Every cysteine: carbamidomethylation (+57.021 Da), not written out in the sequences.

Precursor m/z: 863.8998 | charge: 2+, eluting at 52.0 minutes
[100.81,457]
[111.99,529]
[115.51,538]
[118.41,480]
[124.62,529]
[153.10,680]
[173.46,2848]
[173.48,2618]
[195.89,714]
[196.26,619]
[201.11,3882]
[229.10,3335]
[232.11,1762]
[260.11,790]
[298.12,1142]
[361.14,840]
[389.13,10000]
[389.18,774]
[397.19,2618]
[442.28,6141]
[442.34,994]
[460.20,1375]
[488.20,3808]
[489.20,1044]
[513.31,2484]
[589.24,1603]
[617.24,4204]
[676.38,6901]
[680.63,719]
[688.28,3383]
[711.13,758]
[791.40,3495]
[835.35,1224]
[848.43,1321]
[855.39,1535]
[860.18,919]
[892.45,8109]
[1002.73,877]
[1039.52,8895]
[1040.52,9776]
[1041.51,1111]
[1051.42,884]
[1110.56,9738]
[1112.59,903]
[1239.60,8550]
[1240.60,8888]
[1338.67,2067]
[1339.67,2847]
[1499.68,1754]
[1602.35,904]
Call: PMCVEAFTDYAPLGR
Confidence: 0.99
Modified residues: only the fixed ones; Elemental formula: C76H115N19O23S2; Monoisotopic mass: 1725.7855 Da; Precursor error: -0.2 ppm; Matched intensity: 81%; Backbone bonds with an ion: 10 of 14; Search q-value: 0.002; Neutral mass: 1725.785 Da; Order taken from the database: P1-M2, P12-R15
Assignments: 442.28: y4, 513.31: y5, 676.38: y6, 791.40: y7, 892.45: y8, 1039.52: y9, 1110.56: y10, 1239.60: y11, 1338.67: y12, 229.10: b2, 389.13: b3, 488.20: b4, 617.24: b5, 688.28: b6, 835.35: b7, 1051.42: b9, 201.11: a2, 361.14: a3, 589.24: a5, 855.39: precursor-NH3++, 232.11: int. CV-CO, 260.11: int. CV, 1040.52: y9 isotope, 1240.60: y11 isotope, 1339.67: y12 isotope

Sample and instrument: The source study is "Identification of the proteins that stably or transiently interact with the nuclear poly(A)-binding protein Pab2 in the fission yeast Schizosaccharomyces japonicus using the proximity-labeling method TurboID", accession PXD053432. Source species: Schizosaccharomyces japonicus. Sample details: material: vegetative cells; genotype: Pab2-TurboID fusion; treatment: bait: Pab2-TurboID proximity labeling; extract: streptavidin enrichment of biotinylated proteins. Proteolysis: trypsin. Peptides were fragmented with HCD and the spectra were recorded on Orbitrap Fusion.